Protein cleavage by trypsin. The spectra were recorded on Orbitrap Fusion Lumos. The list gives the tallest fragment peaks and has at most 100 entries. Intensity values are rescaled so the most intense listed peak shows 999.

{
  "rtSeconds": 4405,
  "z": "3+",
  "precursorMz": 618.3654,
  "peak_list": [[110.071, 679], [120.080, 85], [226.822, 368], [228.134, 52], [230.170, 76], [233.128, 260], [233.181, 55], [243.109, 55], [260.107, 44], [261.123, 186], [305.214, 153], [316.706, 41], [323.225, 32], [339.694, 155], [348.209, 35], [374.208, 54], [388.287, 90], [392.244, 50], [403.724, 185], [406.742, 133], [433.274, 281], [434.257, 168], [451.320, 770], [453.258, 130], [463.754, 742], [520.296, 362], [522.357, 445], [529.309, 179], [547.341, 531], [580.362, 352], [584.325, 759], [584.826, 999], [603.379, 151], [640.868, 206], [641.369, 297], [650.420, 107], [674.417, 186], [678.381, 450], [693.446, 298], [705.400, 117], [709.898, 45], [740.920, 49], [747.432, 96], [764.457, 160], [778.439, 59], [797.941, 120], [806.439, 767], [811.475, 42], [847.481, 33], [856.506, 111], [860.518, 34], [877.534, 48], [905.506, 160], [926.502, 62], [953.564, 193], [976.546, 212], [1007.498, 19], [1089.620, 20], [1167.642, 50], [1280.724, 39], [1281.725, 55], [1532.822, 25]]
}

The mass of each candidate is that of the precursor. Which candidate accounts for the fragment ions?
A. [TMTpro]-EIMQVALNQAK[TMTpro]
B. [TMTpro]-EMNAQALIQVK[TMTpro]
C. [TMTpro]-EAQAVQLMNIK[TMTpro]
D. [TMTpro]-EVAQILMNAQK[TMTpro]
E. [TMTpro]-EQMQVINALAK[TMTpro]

Result: A, [TMTpro]-EIMQVALNQAK[TMTpro]. The matched b and y ions number 12 for A, 2 for B, 2 for C, 5 for D and 3 for E.

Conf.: 0.99
Assigned peaks:
451.320	y1
522.357	y2
650.420	y3
764.457	y4
877.534	y5
434.257	b1
547.341	b2
678.381	b3
806.439	b4
905.506	b5
976.546	b6
1089.620	b7
747.432	y4-NH3
860.518	y5-NH3
778.439	a4
305.214	tag ion
Looks chimeric with: [TMTpro]-IGQAHDIQIHVPYLEK[TMTpro] (4+, m/z 618.11): y2 580.362, b3 603.379, b4 674.417, y3 693.446, b5 811.475, y4 856.506, b6 926.502, y5 953.564, b8 1167.642, b9 1280.724